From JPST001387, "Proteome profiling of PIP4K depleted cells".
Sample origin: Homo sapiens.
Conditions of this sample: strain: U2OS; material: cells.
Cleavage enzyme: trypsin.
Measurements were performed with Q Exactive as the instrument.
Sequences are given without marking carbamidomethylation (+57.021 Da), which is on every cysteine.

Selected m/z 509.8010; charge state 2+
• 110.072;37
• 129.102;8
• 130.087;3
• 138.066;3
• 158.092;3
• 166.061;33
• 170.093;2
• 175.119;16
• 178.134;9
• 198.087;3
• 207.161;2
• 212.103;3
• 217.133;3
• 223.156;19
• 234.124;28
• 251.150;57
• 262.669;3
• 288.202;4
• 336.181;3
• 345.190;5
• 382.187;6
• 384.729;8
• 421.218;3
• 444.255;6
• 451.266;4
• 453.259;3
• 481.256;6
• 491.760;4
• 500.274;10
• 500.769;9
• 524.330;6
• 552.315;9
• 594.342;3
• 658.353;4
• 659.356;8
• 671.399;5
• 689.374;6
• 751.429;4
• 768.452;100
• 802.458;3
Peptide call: LHPFHVIR
Est. probability: 0.99
Modifications: none
Molecular formula: C49H75N15O9
Precursor error: +0.2 ppm
Intensity explained: 62%
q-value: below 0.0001
Precursor neutral mass: 1017.587 Da
What each peak is:
• 110.072;37 (H immonium)
• 129.102;8 (?)
• 130.087;3 (?)
• 138.066;3 (?)
• 158.092;3 (y1-NH3)
• 166.061;33 (?)
• 170.093;2 (?)
• 175.119;16 (y1)
• 178.134;9 (?)
• 198.087;3 (?)
• 207.161;2 (?)
• 212.103;3 (?)
• 217.133;3 (?)
• 223.156;19 (a2)
• 234.124;28 (?)
• 251.150;57 (b2)
• 262.669;3 (y4^2)
• 288.202;4 (y2)
• 336.181;3 (?)
• 345.190;5 (?)
• 382.187;6 (internal HPF)
• 384.729;8 (y6^2)
• 421.218;3 (?)
• 444.255;6 (?)
• 451.266;4 (?)
• 453.259;3 (y7^2)
• 481.256;6 (internal PFHV)
• 491.760;4 (?)
• 500.274;10 (?)
• 500.769;9 (?)
• 524.330;6 (y4)
• 552.315;9 (?)
• 594.342;3 (internal PFHVI)
• 658.353;4 (?)
• 659.356;8 (?)
• 671.399;5 (y5)
• 689.374;6 (?)
• 751.429;4 (y6-NH3)
• 768.452;100 (y6)
• 802.458;3 (?)